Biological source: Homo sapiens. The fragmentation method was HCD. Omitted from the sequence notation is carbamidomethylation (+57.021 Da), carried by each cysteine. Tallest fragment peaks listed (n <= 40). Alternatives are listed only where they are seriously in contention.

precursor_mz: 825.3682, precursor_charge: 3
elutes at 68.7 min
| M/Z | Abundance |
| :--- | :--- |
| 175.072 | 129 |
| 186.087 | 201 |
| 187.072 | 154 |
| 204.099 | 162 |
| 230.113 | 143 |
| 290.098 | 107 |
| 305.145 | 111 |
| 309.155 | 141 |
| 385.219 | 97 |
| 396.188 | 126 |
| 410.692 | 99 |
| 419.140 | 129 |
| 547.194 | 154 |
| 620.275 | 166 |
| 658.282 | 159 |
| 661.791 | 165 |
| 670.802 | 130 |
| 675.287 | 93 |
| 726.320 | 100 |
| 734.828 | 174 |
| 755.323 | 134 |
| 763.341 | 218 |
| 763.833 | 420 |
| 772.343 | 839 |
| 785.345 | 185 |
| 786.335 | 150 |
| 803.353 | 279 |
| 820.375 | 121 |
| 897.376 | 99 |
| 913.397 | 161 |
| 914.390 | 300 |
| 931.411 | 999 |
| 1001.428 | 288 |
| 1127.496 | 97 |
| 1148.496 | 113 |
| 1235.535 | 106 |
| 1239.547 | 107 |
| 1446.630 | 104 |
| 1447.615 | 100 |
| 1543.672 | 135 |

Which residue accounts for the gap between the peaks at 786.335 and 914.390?
Gap of 128.055 observed, consistent with residue mass 128.059 for glutamine (Q).

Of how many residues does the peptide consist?
Number of residues: 22.

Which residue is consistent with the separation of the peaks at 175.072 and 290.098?
Delta = 115.026; match: aspartate (D) (residue mass 115.027).

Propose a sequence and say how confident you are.
SSDEQKQQPPNSFSQQHSETQG
Match confidence: confident
Alternative assignments: none

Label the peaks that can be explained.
{"b2": 175.072, "y2-H2O": 186.087, "y2-NH3": 187.072, "y2": 204.099, "internal TQ": 230.113, "b3": 290.098, "y3": 305.145, "internal PPN": 309.155, "internal QKQ": 385.219, "internal PPNS": 396.188, "b4": 419.140, "b5": 547.194, "b11^2": 620.275, "y6": 658.282, "b6": 675.287, "y14-H2O^2": 763.341, "y14-NH3^2": 763.833, "y14^2": 772.343, "b7-H2O": 785.345, "y7": 786.335, "b7": 803.353, "y8-NH3": 897.376, "b8-H2O": 913.397, "y8": 914.390, "b8": 931.411, "y9": 1001.428, "b20-NH3^2": 1127.496, "y10": 1148.496, "y11": 1235.535, "b11": 1239.547, "y13": 1446.630, "y14": 1543.672}

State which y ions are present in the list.
y2, y3, y6, y7, y8, y9, y10, y11, y13 and y14.